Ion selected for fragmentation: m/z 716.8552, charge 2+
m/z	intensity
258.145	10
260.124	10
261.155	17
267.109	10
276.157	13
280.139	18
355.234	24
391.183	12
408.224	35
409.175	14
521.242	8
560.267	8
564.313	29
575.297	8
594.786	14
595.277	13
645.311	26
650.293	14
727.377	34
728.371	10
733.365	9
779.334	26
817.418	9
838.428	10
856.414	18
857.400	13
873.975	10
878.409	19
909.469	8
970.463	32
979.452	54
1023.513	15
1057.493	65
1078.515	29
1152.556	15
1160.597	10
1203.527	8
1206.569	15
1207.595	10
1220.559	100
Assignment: LVYSNEYGVFGGK 99%
PTMs: none
Formula: C67H97N15O20
Precursor error: -5.3 ppm
Residues the ladder does not order: L1-V2, G8-V9, G11-K13
Fragment ions:
258.145	10	unknown
260.124	10	unknown
261.155	17	y3
267.109	10	unknown
276.157	13	unknown
280.139	18	unknown
355.234	24	unknown
391.183	12	unknown
408.224	35	y4
409.175	14	unknown
521.242	8	unknown
560.267	8	b5-NH3
564.313	29	y6
575.297	8	unknown
594.786	14	unknown
595.277	13	unknown
645.311	26	unknown
650.293	14	unknown
727.377	34	y7
728.371	10	unknown
733.365	9	unknown
779.334	26	unknown
817.418	9	unknown
838.428	10	unknown
856.414	18	y8
857.400	13	unknown
873.975	10	unknown
878.409	19	unknown
909.469	8	unknown
970.463	32	y9
979.452	54	unknown
1023.513	15	unknown
1057.493	65	y10
1078.515	29	unknown
1152.556	15	unknown
1160.597	10	unknown
1203.527	8	y11-NH3
1206.569	15	unknown
1207.595	10	unknown
1220.559	100	y11

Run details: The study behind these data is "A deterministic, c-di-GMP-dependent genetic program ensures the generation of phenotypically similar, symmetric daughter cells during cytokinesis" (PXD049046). Taxon: Myxococcus xanthus. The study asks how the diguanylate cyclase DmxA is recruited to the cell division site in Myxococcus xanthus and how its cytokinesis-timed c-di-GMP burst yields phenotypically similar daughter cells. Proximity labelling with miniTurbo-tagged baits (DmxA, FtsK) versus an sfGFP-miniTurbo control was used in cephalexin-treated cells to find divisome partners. Cells with biotin 100 µM and cephalexin 35 µg/ml for 4 h; RIPA lysis, streptavidin bead enrichment, on-bead trypsin digest, C18 desalting; nanoLC C18 40 min gradient, Orbitrap Exploris 480, data-dependent acquisition. Proteolysis was carried out with trypsin. Fragmentation was carried out by HCD, with Orbitrap Exploris 480 as the instrument.